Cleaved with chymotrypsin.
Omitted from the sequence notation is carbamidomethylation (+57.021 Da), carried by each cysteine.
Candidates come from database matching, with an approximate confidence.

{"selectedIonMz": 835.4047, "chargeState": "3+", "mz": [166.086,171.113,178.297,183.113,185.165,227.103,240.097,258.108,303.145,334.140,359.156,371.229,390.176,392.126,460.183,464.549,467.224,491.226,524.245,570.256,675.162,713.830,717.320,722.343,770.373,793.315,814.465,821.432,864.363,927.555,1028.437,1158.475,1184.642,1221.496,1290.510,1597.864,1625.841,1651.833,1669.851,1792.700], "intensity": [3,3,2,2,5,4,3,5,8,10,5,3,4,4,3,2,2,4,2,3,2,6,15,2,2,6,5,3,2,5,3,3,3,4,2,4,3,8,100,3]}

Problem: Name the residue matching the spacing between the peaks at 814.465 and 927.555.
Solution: A difference of 113.090 is observed; it matches leucine or isoleucine (L/I), residue mass 113.084.

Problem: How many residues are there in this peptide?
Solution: It contains 21 residues.

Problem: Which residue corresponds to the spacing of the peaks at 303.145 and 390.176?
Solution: Observed difference: 87.031. Matching residue: serine (S). Residue mass: 87.032.

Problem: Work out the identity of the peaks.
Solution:
166.086  y1 +F
303.145  y2 +H
390.176  y3 +S
491.226  y4 +T
717.320  y6 +PE
864.363  y7 +M[Oxidation]
1221.496  y10 +ENN
814.465  b7
927.555  b8 +I
1184.642  b10 +QE
1028.437  y9-CH4SO
359.156  int TEQ

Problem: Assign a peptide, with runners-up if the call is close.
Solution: IKTITEQIQEVENNM[Oxidation]PETSHF - 99%

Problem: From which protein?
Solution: Vitellogenin-2 (vit-2, P05690), residues 336 to 356.

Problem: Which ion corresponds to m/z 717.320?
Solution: The peak at m/z 717.320 is the ion y6, which here means the last 6 residues (PETSHF), charge 1+.